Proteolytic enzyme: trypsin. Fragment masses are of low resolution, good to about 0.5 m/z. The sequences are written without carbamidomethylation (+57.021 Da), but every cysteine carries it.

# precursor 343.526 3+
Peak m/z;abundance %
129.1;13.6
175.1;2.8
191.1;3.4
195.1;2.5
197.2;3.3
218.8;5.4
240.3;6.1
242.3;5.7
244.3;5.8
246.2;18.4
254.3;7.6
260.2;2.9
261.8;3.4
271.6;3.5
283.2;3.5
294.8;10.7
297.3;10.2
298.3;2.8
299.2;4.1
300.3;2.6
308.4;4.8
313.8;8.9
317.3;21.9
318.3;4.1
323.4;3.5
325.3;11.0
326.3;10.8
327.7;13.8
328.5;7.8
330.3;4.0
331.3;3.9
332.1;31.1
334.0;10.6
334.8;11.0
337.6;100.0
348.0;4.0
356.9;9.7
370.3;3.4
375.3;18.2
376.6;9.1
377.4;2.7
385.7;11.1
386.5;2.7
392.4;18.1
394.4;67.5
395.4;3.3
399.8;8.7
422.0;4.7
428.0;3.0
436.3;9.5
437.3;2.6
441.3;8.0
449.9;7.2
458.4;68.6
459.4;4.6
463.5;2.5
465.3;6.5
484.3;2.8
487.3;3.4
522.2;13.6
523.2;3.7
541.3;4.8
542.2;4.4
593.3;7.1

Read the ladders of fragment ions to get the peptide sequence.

The precursor's neutral mass is 1027.556 Da, given m/z 343.526 and charge 3+.

y ladder (C-terminus first), start = water + proton (19.018):
y1 175.1: +156.1 = R
y2 246.2: +71.1 = A
y3 375.3: +129.1 = E
y4 522.2: +146.9 = F
y5 593.3: +71.1 = A
How far from the last y ion to MH+? 435.3 = residues not identified by this step

b series from the N-terminal end, starting value H+ (1.007):
b2 242.3: +241.3 = tentatively K/Q + L/I, order unknown
b3 299.2: +56.9 = G
b4 436.3: +137.1 = H

These singly charged ions give only part of the sequence: {241.3}GHAFEAR.

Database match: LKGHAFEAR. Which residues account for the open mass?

- LK: calculated 241.179, observed 241.3
Calculated mass 1027.556 Da; observed 1027.556 Da.

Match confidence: firm, 99%
Peak annotations: 175.1 (y1); 246.2 (y2); 375.3 (y3); 522.2 (y4); 593.3 (y5); 297.3 (y5++); 394.4 (y7++); 458.4 (y8++); 242.3 (b2); 299.2 (b3); 436.3 (b4); 327.7 (b6++); 392.4 (b7++); 337.6 (parent-H2O+++); 437.3 (b4 13C); 523.2 (y4 13C)